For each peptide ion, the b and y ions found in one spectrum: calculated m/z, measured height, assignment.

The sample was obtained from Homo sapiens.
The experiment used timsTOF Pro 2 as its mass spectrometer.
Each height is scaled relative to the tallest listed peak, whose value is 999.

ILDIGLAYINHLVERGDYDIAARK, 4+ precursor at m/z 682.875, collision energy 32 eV
```text
    mz 227.175, int 999, ion b2
    mz 342.202, int 751, ion b3
    mz 455.286, int 847, ion b4
    mz 512.308, int 727, ion b5
    mz 558.372, int 639, ion y5
    mz 647.331, int 815, ion y11^2+
    mz 673.399, int 576, ion y6
    mz 821.937, int 767, ion y14^2+
    mz 836.462, int 448, ion y7
    mz 859.492, int 616, ion b8
    mz 878.958, int 655, ion y15^2+
    mz 935.500, int 743, ion y16^2+
    mz 951.489, int 807, ion y8
    mz 1017.032, int 879, ion y17^2+
    mz 1028.547, int 823, ion b18^2+
    mz 1052.550, int 823, ion y18^2+
    mz 1137.603, int 623, ion y20^2+
```

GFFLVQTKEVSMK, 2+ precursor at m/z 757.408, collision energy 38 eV
```text
    mz 278.153, int 443, ion y2
    mz 352.166, int 999, ion b3
    mz 365.185, int 508, ion y3
    mz 464.254, int 467, ion y4
    mz 465.250, int 539, ion b4
    mz 593.296, int 759, ion y5
    mz 692.377, int 245, ion b6
    mz 721.391, int 401, ion y6
    mz 793.424, int 281, ion b7
    mz 822.439, int 413, ion y7
    mz 921.519, int 598, ion b8
    mz 950.498, int 843, ion y8
    mz 1049.566, int 490, ion y9
    mz 1050.562, int 497, ion b9
    mz 1149.630, int 233, ion b10
    mz 1162.650, int 502, ion y10
    mz 1236.662, int 281, ion b11
```

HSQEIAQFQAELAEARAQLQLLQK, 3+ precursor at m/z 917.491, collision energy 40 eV
```text
    mz 225.098, int 641, ion b2
    mz 482.199, int 701, ion b4
    mz 501.340, int 701, ion y4
    mz 535.257, int 865, ion b9^2+
    mz 570.775, int 261, ion b10^2+
    mz 595.283, int 388, ion b5
    mz 629.398, int 522, ion y5
    mz 635.297, int 306, ion b11^2+
    mz 666.321, int 246, ion b6
    mz 727.357, int 515, ion b13^2+
    mz 741.444, int 544, ion y13^2+
    mz 742.482, int 231, ion y6
    mz 905.448, int 895, ion b16^2+
    mz 905.513, int 626, ion y16^2+
    mz 979.047, int 924, ion y17^2+
    mz 1043.076, int 500, ion y18^2+
    mz 1061.537, int 999, ion b19^2+
    mz 1069.506, int 515, ion b9
    mz 1078.595, int 686, ion y19^2+
    mz 1097.679, int 276, ion y9
    mz 1135.137, int 805, ion y20^2+
    mz 1199.658, int 693, ion y21^2+
    mz 1238.651, int 581, ion b22^2+
    mz 1263.687, int 626, ion y22^2+
    mz 1269.586, int 425, ion b11
    mz 1302.680, int 395, ion b23^2+
    mz 1307.203, int 835, ion y23^2+
```

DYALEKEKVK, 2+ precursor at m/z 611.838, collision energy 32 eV
```text
    mz 279.098, int 777, ion b2
    mz 350.135, int 999, ion b3
    mz 503.319, int 555, ion y4
    mz 592.261, int 717, ion b5
    mz 631.414, int 819, ion y5
    mz 760.456, int 427, ion y6
    mz 849.399, int 504, ion b7
    mz 873.540, int 658, ion y7
    mz 944.578, int 615, ion y8
    mz 977.494, int 478, ion b8
    mz 1076.562, int 675, ion b9
```

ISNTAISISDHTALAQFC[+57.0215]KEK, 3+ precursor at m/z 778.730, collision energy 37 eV
```text
    mz 315.166, int 363, ion b3
    mz 404.250, int 299, ion y3
    mz 416.214, int 290, ion b4
    mz 487.251, int 646, ion b5
    mz 547.787, int 363, ion y9^2+
    mz 564.281, int 318, ion y4
    mz 600.335, int 264, ion b6
    mz 666.840, int 309, ion y11^2+
    mz 687.367, int 290, ion b7
    mz 711.349, int 197, ion y5
    mz 724.354, int 312, ion y12^2+
    mz 767.870, int 579, ion y13^2+
    mz 824.412, int 404, ion y14^2+
    mz 839.408, int 356, ion y6
    mz 867.928, int 146, ion y15^2+
    mz 887.483, int 382, ion b9
    mz 910.445, int 165, ion y7
    mz 924.470, int 999, ion y16^2+
    mz 959.988, int 834, ion y17^2+
    mz 1002.510, int 299, ion b10
    mz 1010.512, int 566, ion y18^2+
    mz 1023.529, int 248, ion y8
    mz 1067.533, int 321, ion y19^2+
    mz 1094.539, int 293, ion b20^2+
    mz 1094.566, int 127, ion y9
    mz 1111.050, int 32, ion y20^2+
    mz 1195.614, int 172, ion y10
    mz 1311.654, int 207, ion b13
```

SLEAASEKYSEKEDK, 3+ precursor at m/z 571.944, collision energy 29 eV
```text
    mz 262.140, int 279, ion y2
    mz 330.166, int 365, ion b3
    mz 391.182, int 159, ion y3
    mz 490.240, int 183, ion b9^2+
    mz 533.756, int 261, ion b10^2+
    mz 578.280, int 168, ion y9^2+
    mz 621.796, int 287, ion y10^2+
    mz 648.320, int 80, ion y5
    mz 657.315, int 267, ion y11^2+
    mz 692.833, int 555, ion y12^2+
    mz 735.352, int 77, ion y6
    mz 757.354, int 999, ion y13^2+
    mz 813.896, int 281, ion y14^2+
    mz 1026.510, int 155, ion y8
```

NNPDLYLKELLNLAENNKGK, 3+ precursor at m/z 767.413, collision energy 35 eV
```text
    mz 446.272, int 611, ion y4
    mz 544.275, int 904, ion b9^2+
    mz 554.257, int 801, ion b5
    mz 560.315, int 484, ion y5
    mz 600.817, int 991, ion b10^2+
    mz 657.359, int 71, ion b11^2+
    mz 671.870, int 769, ion y12^2+
    mz 689.358, int 761, ion y6
    mz 714.380, int 864, ion b12^2+
    mz 735.917, int 999, ion y13^2+
    mz 760.395, int 365, ion y7
    mz 770.922, int 278, ion b13^2+
    mz 792.459, int 880, ion y14^2+
    mz 806.441, int 547, ion b14^2+
    mz 873.479, int 79, ion y8
    mz 927.983, int 745, ion b16^2+
    mz 930.533, int 777, ion y16^2+
    mz 987.522, int 928, ion y9
    mz 988.047, int 595, ion y17^2+
    mz 1036.573, int 880, ion y18^2+
    mz 1100.606, int 468, ion y10
    mz 1213.690, int 373, ion y11
    mz 1427.753, int 619, ion b12
```

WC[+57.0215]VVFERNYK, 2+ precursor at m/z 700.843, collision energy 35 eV
```text
    mz 347.117, int 814, ion b2
    mz 446.186, int 533, ion b3
    mz 580.320, int 999, ion y4
    mz 692.323, int 584, ion b5
    mz 709.363, int 400, ion y5
    mz 856.431, int 703, ion y6
    mz 955.500, int 170, ion y7
    mz 977.466, int 348, ion b7
    mz 1054.568, int 289, ion y8
    mz 1091.509, int 451, ion b8
    mz 1214.599, int 599, ion y9
```

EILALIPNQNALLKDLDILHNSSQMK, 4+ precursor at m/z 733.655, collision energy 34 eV
```text
    mz 243.134, int 938, ion b2
    mz 356.218, int 622, ion b3
    mz 416.193, int 848, ion y7^2+
    mz 540.339, int 698, ion b5
    mz 580.276, int 999, ion y5
    mz 653.423, int 417, ion b6
    mz 764.893, int 855, ion y13^2+
    mz 821.435, int 664, ion y14^2+
    mz 831.378, int 725, ion y7
    mz 880.519, int 246, ion b16^2+
    mz 1057.546, int 164, ion y9
    mz 1140.094, int 527, ion y20^2+
    mz 1177.658, int 62, ion b11
    mz 1253.178, int 616, ion y22^2+
    mz 1288.697, int 445, ion y23^2+
```

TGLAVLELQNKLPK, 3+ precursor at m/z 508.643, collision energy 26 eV
```text
    mz 343.198, int 363, ion b4
    mz 357.250, int 210, ion y3
    mz 420.769, int 305, ion y7^2+
    mz 485.290, int 345, ion y8^2+
    mz 541.832, int 265, ion y9^2+
    mz 591.366, int 677, ion y10^2+
    mz 599.388, int 268, ion y5
    mz 626.885, int 999, ion y11^2+
    mz 683.427, int 363, ion y12^2+
    mz 684.393, int 227, ion b7
    mz 711.938, int 449, ion y13^2+
    mz 727.446, int 173, ion y6
    mz 797.477, int 322, ion b8
    mz 840.530, int 288, ion y7
    mz 969.573, int 127, ion y8
    mz 1082.657, int 242, ion y9
```

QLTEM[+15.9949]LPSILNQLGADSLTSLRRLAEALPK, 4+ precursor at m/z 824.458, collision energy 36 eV
```text
    mz 244.166, int 789, ion y2
    mz 619.276, int 420, ion b5
    mz 627.388, int 912, ion y11^2+
    mz 732.360, int 999, ion b6
    mz 829.412, int 840, ion b7
    mz 899.513, int 72, ion y17^2+
    mz 956.055, int 709, ion y18^2+
    mz 1020.084, int 905, ion y19^2+
    mz 1029.529, int 536, ion b9
    mz 1190.190, int 369, ion y22^2+
    mz 1256.656, int 442, ion b11
    mz 1277.687, int 572, ion b23^2+
    mz 1282.232, int 746, ion y24^2+
```

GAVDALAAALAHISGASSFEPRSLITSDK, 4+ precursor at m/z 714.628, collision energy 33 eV
```text
    mz 343.161, int 829, ion b4
    mz 414.198, int 519, ion b5
    mz 450.219, int 470, ion y4
    mz 841.423, int 999, ion y16^2+
    mz 1002.013, int 669, ion y19^2+
```

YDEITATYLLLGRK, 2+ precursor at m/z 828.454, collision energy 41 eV
```text
    mz 279.098, int 542, ion b2
    mz 360.235, int 792, ion y3
    mz 408.140, int 597, ion b3
    mz 473.319, int 999, ion y4
    mz 521.224, int 378, ion b4
    mz 586.404, int 189, ion y5
    mz 622.272, int 713, ion b5
    mz 693.309, int 262, ion b6
    mz 699.488, int 585, ion y6
    mz 794.357, int 177, ion b7
    mz 862.551, int 530, ion y7
    mz 957.420, int 493, ion b8
    mz 963.599, int 505, ion y8
    mz 1034.636, int 621, ion y9
    mz 1070.504, int 597, ion b9
    mz 1135.683, int 268, ion y10
    mz 1296.672, int 524, ion b11
    mz 1377.810, int 128, ion y12
    mz 1492.837, int 311, ion y13
```